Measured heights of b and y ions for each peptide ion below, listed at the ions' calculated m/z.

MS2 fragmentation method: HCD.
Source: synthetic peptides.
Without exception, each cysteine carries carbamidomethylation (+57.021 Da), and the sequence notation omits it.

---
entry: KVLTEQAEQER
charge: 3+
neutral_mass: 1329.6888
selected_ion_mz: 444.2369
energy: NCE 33
peakList:
  175.12: 67  # y1
  216.61: 3  # y3++
  228.17: 10  # b2
  281.14: 2  # y4++
  286.18: 2  # b5++
  304.16: 37  # y2
  316.65: 4  # y5++
  341.25: 29  # b3
  350.21: 2  # b6++
  432.22: 100  # y3
  442.30: 22  # b4
  561.26: 92  # y4
  571.34: 34  # b5
  632.30: 87  # y5
  699.40: 15  # b6
  760.36: 9  # y6
  770.44: 5  # b7
  889.40: 1  # y7

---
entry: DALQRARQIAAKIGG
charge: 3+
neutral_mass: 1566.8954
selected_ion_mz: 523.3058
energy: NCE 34
peakList:
  133.06: 27  # y2
  187.07: 3  # b2
  246.14: 13  # y3
  406.23: 7  # b7++
  562.32: 10  # b10++
  597.84: 27  # b11++
  661.89: 100  # b12++
  718.43: 7  # b13++

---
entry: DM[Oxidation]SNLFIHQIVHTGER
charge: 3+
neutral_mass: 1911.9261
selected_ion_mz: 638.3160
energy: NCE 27
peakList:
  175.12: 3  # y1
  263.07: 18  # b2
  300.15: 3  # y5++
  350.10: 3  # b3
  361.18: 1  # y3
  462.23: 9  # y4
  464.14: 3  # b4
  470.25: 3  # y8++
  538.78: 24  # y9++
  551.75: 3  # b9++
  577.23: 6  # b5
  595.33: 18  # y10++
  599.29: 15  # y5
  668.86: 40  # y11++
  698.36: 12  # y6
  725.40: 21  # y12++
  782.42: 25  # y13++
  811.44: 7  # y7
  825.94: 100  # y14++
  939.50: 7  # y8
  1076.56: 6  # y9

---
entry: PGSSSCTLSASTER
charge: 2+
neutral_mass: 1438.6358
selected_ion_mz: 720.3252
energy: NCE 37
peakList:
  155.08: 69  # b2
  175.12: 41  # y1
  242.11: 49  # b3
  304.16: 5  # y2
  329.15: 13  # b4
  405.21: 12  # y3
  416.18: 5  # b5
  492.24: 25  # y4
  563.28: 35  # y5
  650.31: 100  # y6
  677.26: 2  # b7
  763.39: 66  # y7
  790.34: 2  # b8
  864.44: 87  # y8
  1024.47: 73  # y9
  1111.50: 72  # y10
  1198.54: 41  # y11
  1285.57: 40  # y12
  1342.59: 66  # y13

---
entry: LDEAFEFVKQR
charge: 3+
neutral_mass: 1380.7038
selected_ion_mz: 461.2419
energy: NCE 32
peakList:
  175.12: 29  # y1
  216.14: 3  # y3++
  229.12: 41  # b2
  265.67: 3  # y4++
  303.18: 27  # y2
  339.21: 18  # y5++
  358.16: 3  # b3
  403.73: 20  # y6++
  431.27: 58  # y3
  477.26: 64  # y7++
  512.78: 50  # y8++
  530.34: 53  # y4
  577.30: 28  # y9++
  634.82: 45  # y10++
  677.41: 100  # y5
  806.45: 83  # y6
  953.52: 49  # y7
  1024.56: 26  # y8

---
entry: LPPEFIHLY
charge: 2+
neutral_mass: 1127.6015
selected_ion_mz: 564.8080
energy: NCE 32
peakList:
  182.08: 10  # y1
  211.14: 33  # b2
  295.17: 13  # y2
  417.73: 18  # b7++
  432.22: 33  # y3
  459.74: 23  # y7++
  508.27: 100  # y8++
  545.31: 5  # y4
  584.31: 11  # b5
  692.38: 7  # y5
  821.42: 6  # y6
  834.45: 8  # b7
  918.47: 95  # y7
  1015.52: 11  # y8

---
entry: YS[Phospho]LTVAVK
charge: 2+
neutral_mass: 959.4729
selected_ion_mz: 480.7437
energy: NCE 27
peakList:
  147.11: 59  # y1
  246.18: 33  # y2
  317.22: 55  # y3
  331.07: 28  # b2
  416.29: 33  # y4
  517.33: 100  # y5
  630.42: 79  # y6
  797.42: 63  # y7

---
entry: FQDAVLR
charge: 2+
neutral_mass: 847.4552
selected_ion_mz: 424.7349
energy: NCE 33
peakList:
  175.12: 27  # y1
  276.13: 9  # b2
  288.20: 13  # y2
  387.27: 9  # y3
  391.16: 2  # b3
  458.31: 39  # y4
  573.34: 100  # y5
  701.39: 28  # y6

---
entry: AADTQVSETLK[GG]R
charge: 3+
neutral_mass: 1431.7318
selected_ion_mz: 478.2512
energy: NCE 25
peakList:
  143.08: 44  # b2
  175.12: 11  # y1
  258.11: 13  # b3
  265.67: 3  # y3++
  316.20: 7  # y4++
  359.16: 8  # b4
  417.26: 27  # y2
  424.24: 12  # y6++
  473.77: 8  # y7++
  487.21: 17  # b5
  530.34: 26  # y3
  537.80: 13  # y8++
  586.28: 12  # b6
  588.32: 19  # y9++
  631.39: 52  # y4
  645.84: 57  # y10++
  673.32: 3  # b7
  681.35: 27  # y11++
  760.43: 36  # y5
  802.36: 3  # b8
  847.46: 100  # y6
  903.41: 2  # b9
  946.53: 33  # y7
  1074.59: 3  # y8

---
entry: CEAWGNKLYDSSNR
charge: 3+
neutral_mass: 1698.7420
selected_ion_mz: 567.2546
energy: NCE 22
peakList:
  175.12: 3  # y1
  290.08: 40  # b2
  361.12: 32  # b3
  371.16: 4  # y6++
  376.19: 3  # y3
  423.68: 3  # b7++
  427.70: 3  # y7++
  463.23: 16  # y4
  480.22: 11  # b8++
  491.75: 3  # y8++
  547.20: 5  # b4
  548.77: 7  # y9++
  561.76: 5  # b9++
  577.28: 51  # y10++
  578.25: 31  # y5
  619.27: 7  # b10++
  670.32: 60  # y11++
  705.84: 100  # y12++
  718.26: 1  # b6
  741.32: 33  # y6
  770.36: 9  # y13++
  846.36: 4  # b7
  854.40: 8  # y7
  959.44: 4  # b8